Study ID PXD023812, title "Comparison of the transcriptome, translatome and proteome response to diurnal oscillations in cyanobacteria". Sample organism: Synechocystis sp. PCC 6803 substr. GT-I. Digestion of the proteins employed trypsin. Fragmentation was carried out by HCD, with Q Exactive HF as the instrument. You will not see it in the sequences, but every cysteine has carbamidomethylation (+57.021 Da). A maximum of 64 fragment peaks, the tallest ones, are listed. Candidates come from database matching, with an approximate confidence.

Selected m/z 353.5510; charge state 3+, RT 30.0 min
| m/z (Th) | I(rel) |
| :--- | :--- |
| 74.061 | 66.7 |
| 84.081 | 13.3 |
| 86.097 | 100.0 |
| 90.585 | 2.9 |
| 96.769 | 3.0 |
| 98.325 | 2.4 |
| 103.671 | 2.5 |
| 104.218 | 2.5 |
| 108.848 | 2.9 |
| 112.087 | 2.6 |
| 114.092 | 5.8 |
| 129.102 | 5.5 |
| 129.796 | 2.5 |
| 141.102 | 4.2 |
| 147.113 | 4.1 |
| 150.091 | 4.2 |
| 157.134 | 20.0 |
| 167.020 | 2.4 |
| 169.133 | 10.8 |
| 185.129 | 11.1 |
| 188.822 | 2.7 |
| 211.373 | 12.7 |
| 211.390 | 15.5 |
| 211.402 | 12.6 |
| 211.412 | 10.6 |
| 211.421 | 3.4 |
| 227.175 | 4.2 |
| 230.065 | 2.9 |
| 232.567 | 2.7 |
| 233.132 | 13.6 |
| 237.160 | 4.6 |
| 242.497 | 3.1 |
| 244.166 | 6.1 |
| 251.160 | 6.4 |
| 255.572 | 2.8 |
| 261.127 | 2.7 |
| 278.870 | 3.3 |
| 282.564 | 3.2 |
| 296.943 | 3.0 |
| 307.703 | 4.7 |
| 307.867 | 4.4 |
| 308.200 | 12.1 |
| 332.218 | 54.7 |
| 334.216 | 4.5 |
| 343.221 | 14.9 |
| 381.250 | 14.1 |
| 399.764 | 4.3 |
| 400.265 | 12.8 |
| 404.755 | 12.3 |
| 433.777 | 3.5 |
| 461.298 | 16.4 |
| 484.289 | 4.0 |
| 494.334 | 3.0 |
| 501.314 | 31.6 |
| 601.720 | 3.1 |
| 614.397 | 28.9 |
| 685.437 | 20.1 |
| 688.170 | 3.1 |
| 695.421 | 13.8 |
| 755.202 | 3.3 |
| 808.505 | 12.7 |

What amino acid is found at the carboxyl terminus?
Lysine, written K.

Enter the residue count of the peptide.
Peptide length = 9 residues.

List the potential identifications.
M[Oxidation]LLALTRPK (99%)

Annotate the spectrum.
74.061 -> y(1)^2+; 84.081 -> imm(K-NH3); 86.097 -> imm(L/I); 112.087 -> imm(R-NH3); 129.102 -> y(1)-H2O; 147.113 -> y(1); 157.134 -> internal LA-CO; 185.129 -> internal LA; 227.175 -> internal LL; 233.132 -> a(2); 244.166 -> y(2); 251.160 -> y(4)^2+; 261.127 -> b(2); 307.703 -> y(5)^2+; 332.218 -> precursor-CH4SO^3+; 334.216 -> y(6)-H2O^2+; 343.221 -> y(6)^2+; 381.250 -> b(4)-CH4SO; 399.764 -> y(7)^2+; 400.265 -> y(3); 484.289 -> y(4)-NH3; 494.334 -> b(5)-CH4SO; 501.314 -> y(4); 614.397 -> y(5); 685.437 -> y(6)

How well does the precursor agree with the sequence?
By calculation the m/z is 353.5512, which means an error of -0.6 ppm.

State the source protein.
Ribonuclease J (rnj, P54123), residues 380 to 388.